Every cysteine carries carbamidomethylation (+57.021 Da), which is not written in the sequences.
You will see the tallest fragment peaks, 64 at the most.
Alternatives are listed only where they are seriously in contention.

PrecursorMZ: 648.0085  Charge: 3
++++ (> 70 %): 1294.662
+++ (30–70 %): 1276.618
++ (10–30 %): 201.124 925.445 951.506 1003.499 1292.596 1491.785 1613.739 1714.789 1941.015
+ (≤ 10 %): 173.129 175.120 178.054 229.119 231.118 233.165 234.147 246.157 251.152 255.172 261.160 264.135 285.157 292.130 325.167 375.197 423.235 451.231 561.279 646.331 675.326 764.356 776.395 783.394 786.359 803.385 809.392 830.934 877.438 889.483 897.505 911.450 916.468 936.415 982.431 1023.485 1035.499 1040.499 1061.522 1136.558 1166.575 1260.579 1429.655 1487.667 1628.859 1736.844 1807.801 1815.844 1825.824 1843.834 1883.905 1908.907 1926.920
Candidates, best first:
* AELHPVELKPFQDYQK (0.90)
PTMs: none
Formula: C90H136N22O26
Matched intensity: 12%
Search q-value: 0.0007
Observed mass: 1941.004 Da
Ions assigned: 925.45: y7+; 1491.79: y12+; 451.23: b4+; 889.48: b8+; 776.40: b7+; 1628.86: y13+; 423.24: a4+

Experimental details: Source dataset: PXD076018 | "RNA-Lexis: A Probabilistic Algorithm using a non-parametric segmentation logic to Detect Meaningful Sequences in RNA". The sample was obtained from Homo sapiens. The sample was digested using trypsin. Instrument: Orbitrap Exploris 480. Multiply charged fragments may be listed at their singly charged m/z, since the data were charge-deconvoluted.